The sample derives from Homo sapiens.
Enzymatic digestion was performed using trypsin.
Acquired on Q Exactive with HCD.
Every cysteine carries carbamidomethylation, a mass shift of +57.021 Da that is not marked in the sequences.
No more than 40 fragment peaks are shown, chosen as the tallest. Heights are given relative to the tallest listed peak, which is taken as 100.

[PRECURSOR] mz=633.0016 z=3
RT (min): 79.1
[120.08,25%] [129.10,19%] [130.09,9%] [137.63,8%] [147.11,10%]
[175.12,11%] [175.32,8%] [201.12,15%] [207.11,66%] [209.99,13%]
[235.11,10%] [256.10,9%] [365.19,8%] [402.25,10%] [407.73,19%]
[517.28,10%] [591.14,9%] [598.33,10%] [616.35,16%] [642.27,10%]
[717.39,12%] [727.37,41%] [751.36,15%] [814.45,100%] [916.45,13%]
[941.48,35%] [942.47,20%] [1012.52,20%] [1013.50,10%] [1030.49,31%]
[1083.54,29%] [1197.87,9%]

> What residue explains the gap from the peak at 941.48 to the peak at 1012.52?
The step is 71.04; alanine (A) has residue mass 71.04 and matches it.

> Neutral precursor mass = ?
1895.983 Da; that is (m/z − 1.00728) times 3.

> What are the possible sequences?
DRLNVEVDAAPTVDLNR (firm)

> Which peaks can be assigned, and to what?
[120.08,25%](?) [129.10,19%](?) [130.09,9%](?) [137.63,8%](?) [147.11,10%](?)
[175.12,11%](y1+) [175.32,8%](?) [201.12,15%](internal TV) [207.11,66%](?) [209.99,13%](?)
[235.11,10%](?) [256.10,9%](?) [365.19,8%](?) [402.25,10%](y3+) [407.73,19%](y7++)
[517.28,10%](y4+) [591.14,9%](?) [598.33,10%](b5+) [616.35,16%](y5+) [642.27,10%](?)
[717.39,12%](y6+) [727.37,41%](b6+) [751.36,15%](?) [814.45,100%](y7+) [916.45,13%](?)
[941.48,35%](b8+) [942.47,20%](?) [1012.52,20%](b9+) [1013.50,10%](?) [1030.49,31%](?)
[1083.54,29%](b10+) [1197.87,9%](?)

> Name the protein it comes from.
Keratin, type I cuticular Ha1 (KRT31, Q15323), residues 207 to 223.

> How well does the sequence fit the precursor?
Calculation gives m/z 632.9973, hence an error of +6.8 ppm.